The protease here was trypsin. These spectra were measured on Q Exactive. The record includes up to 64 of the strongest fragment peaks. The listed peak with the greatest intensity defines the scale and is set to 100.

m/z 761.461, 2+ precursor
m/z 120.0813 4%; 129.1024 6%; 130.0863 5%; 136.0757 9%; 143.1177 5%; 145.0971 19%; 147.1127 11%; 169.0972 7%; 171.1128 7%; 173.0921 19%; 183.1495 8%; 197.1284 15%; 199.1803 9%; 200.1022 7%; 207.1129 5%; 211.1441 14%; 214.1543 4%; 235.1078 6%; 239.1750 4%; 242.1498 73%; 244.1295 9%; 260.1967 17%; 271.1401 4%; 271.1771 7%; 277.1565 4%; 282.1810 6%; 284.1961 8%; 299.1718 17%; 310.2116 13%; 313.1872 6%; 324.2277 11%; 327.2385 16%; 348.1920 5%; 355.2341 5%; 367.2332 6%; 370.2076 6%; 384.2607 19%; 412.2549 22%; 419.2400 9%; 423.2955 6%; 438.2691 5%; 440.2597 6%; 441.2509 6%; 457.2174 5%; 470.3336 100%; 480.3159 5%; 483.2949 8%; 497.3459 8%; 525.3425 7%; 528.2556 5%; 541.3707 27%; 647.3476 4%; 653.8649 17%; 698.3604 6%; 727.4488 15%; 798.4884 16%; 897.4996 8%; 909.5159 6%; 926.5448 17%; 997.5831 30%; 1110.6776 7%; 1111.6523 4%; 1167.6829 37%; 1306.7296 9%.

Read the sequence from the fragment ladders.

The precursor, m/z 761.461 with charge state 2+, has neutral mass 1520.907 Da.

Series: y; read from: C-terminus; start: water plus a proton (19.018):
y1 147.1127: +128.0949 = K
y2 260.1967: +113.0840 = L/I
y4 470.3336: +210.1369 = a gap (could be L/I + P, in either order)
y5 541.3707: +71.0371 = A
y6 727.4488: +186.0781 = W
y7 798.4884: +71.0396 = A
y8 926.5448: +128.0564 = Q
y9 997.5831: +71.0383 = A
y11 1167.6829: +170.0998 = a gap (could be A + V, or G + L/I, in either order)
Last y -> MH+ (whole peptide): 354.23 = a stretch of undetermined residues

b series, N-terminal residue first, counted from a proton (1.007):
b 242.1498: +241.1425 = a gap (could be L/I + Q, in either order)
b 355.2341: +113.0843 = L/I
b 412.2549: +57.0208 = G
b 525.3425: +113.0876 = L/I

Sequence with mass gaps: <241.1425>LGLAQAWA<210.1369>LK. L stands for leucine or isoleucine, which have the same mass.

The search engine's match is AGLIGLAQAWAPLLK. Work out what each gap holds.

- AGL: calculated 241.143, observed 241.1425
- PL: calculated 210.137, observed 210.1369
Its calculated mass is 1520.908 Da, and the precursor gives 1520.907.

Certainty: confident
What each peak is: 470.3336 -> y4, 242.1498 -> b3, 1167.6829 -> y11, 997.5831 -> y9, 541.3707 -> y5, 412.2549 -> b5, 384.2607 -> a5, 260.1967 -> y2, 926.5448 -> y8, 798.4884 -> y7, 327.2385 -> a4, 727.4488 -> y6, 211.1441 -> int PL, 324.2277 -> int PLL, 147.1127 -> y1, 183.1495 -> int PL-28, 497.3459 -> a6, 284.1961 -> int GLI, 200.1022 -> int AQ, 171.1128 -> int GL, 525.3425 -> b6, 169.0972 -> int AP, 313.1872 -> int LAQ, 370.2076 -> int GLAQ, 129.1024 -> y1-18, 282.1810 -> int APL, 909.5159 -> y8-17, 355.2341 -> b4, 457.2174 -> int AQAW, 130.0863 -> y1-17, 143.1177 -> int GL-28, 271.1401 -> int AQA, 214.1543 -> a3